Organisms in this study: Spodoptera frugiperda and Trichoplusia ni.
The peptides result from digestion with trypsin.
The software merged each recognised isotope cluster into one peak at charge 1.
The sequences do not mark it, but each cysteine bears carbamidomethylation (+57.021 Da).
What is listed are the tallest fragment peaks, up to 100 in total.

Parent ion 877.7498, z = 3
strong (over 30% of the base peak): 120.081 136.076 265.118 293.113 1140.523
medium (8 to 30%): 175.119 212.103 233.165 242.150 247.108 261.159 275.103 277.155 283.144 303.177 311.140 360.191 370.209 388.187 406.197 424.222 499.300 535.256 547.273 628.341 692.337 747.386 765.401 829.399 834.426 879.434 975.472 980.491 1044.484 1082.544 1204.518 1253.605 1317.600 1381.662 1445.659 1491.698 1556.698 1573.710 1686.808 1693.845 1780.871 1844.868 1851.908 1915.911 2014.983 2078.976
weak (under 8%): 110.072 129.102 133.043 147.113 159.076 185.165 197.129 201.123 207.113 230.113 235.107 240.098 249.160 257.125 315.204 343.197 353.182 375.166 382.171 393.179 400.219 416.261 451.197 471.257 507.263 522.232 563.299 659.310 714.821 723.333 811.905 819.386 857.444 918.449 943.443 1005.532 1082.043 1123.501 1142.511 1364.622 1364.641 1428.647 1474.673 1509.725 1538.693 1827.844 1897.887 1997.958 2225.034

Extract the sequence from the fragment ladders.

The precursor, m/z 877.7498 with charge state 3+, has neutral mass 2630.228 Da.

y series, C-terminal residue first, counted from water plus a proton (19.018):
y1 175.119: +156.101 = R
y2 303.177: +128.058 = Q
y3 416.261: +113.084 = L/I
y4 563.299: +147.038 = M(+15.99)
y5 692.337: +129.038 = E
y6 829.399: +137.062 = H
y7 943.443: +114.044 = N
y8 1044.484: +101.041 = T
y9 1204.518: +160.034 = C(+57.02)
y10 1317.600: +113.082 = L/I
y11 1445.659: +128.059 = Q
y12 1573.710: +128.051 = Q
y13 1686.808: +113.098 = L/I
y15 1844.868: +158.060 = maybe A + S, or G + T; order not shown
y16 1915.911: +71.043 = A
y17 2078.976: +163.065 = Y
Delta mass, final y ion to intact peptide (MH+): 552.26 = residues left unassigned

b fragments, read from the N-terminus, starting with one proton (1.007):
b2 293.113: +292.106 = maybe E + Y; order not shown
b3 406.197: +113.084 = L/I

Joining the ladders at b 406.197 and y 2078.976: 147.07 = F

Result: (292.106 Da)LFYA(158.060 Da)LQQLCTNHEM(+15.99)LQR, incomplete where a mass is shown. Leu and Ile weigh the same, so both are written L.

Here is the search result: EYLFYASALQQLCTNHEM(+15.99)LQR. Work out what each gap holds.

The gap of 292.106 is EY, calculated 292.106.
The gap of 158.060 is SA, calculated 158.069.
The peptide's calculated mass is 2630.226 Da.

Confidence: firm
Fragment assignments:
110.072	immonium H
120.081	immonium F
133.043	immonium C(cam)
136.076	immonium Y
159.076	internal AS
175.119	y1
207.113	internal YA-CO
212.103	internal ASA-H2O
230.113	internal ASA
233.165	internal LF-CO
235.107	internal YA
242.150	internal LQ
249.160	internal YL-CO
257.125	internal QQ
261.159	internal LF
265.118	a2
275.103	b2-H2O
277.155	internal YL
283.144	internal FY-CO
293.113	b2
303.177	y2
311.140	internal FY
343.197	internal ASAL
370.209	internal LQQ
375.166	internal LCT
388.187	b3-H2O
393.179	internal YASA
400.219	internal SALQ
406.197	b3
416.261	y3
424.222	internal YLF
499.300	y4-CH4SO
535.256	b4-H2O
563.299	y4
628.341	y5-CH4SO
659.310	y10^2
692.337	y5
714.821	y11-NH3^2
723.333	y11^2
765.401	y6-CH4SO
829.399	y6
879.434	y14^2
943.443	y7
980.491	y8-CH4SO
1044.484	y8
1140.523	y9-CH4SO
1204.518	y9
1253.605	y10-CH4SO
1317.600	y10
1381.662	y11-CH4SO
1428.647	y11-NH3
1445.659	y11
1509.725	y12-CH4SO
1556.698	y12-NH3
1573.710	y12
1686.808	y13
1693.845	y14-CH4SO
1780.871	y15-CH4SO
1827.844	y15-NH3
1844.868	y15
1851.908	y16-CH4SO
1897.887	y16-H2O
1915.911	y16
2014.983	y17-CH4SO
2078.976	y17